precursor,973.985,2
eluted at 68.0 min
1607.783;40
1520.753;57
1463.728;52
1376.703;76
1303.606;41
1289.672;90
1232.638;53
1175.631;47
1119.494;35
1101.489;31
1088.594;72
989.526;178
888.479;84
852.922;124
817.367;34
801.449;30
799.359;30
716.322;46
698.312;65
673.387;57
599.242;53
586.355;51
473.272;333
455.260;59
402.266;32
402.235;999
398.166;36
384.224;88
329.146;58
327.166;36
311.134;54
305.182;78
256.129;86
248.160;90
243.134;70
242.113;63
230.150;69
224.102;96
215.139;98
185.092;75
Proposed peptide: LEPSGSSGGSVTSQSIAPGTK
How sure: firm, 99%
Mods: none; Formula: C80H135N23O33; Share of listed intensity explained: 88%; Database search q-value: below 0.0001; Protein: Penicillin-binding protein 3 (ftsI, Q8KGC8); Species: Chlorobaculum tepidum; Precursor neutral mass: 1945.955 Da; Residues the ladder does not order: L1-E2, T20-K21
Identified fragments: int. PS (185.092), a2 (215.139), int. PSG-H2O (224.102), y2-H2O (230.150), int. PSG (242.113), b2 (243.134), y2 (248.160), int. PGT (256.129), y3 (305.182), int. APGT (327.166), int. PSGS (329.146), y4-H2O (384.224), y4 (402.235), y5-H2O (455.260), y5 (473.272), y6 (586.355), y7 (673.387), y8 (801.449), y19++ (852.922), y9 (888.479), y10 (989.526), y11 (1088.594), y12 (1175.631), y13 (1232.638), y14 (1289.672), y15 (1376.703), y16 (1463.728), y17 (1520.753), y18 (1607.783)

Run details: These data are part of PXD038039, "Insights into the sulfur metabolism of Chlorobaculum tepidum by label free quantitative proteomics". In terms of species, the sample is from Chlorobaculum tepidum TLS. Label-free proteomics of the green sulfur bacterium Chlorobaculum tepidum at different metabolic states: sulfur production (10 h), start (20 h) and end (40 h) of sulfur consumption after incubation. Whole cell lysates and purified extracellular sulfur globules were analysed. Conditions of this sample: material: whole cell lysate; time: 20 hours post incubation. Proteins were cut into peptides with trypsin. Frag. method: HCD.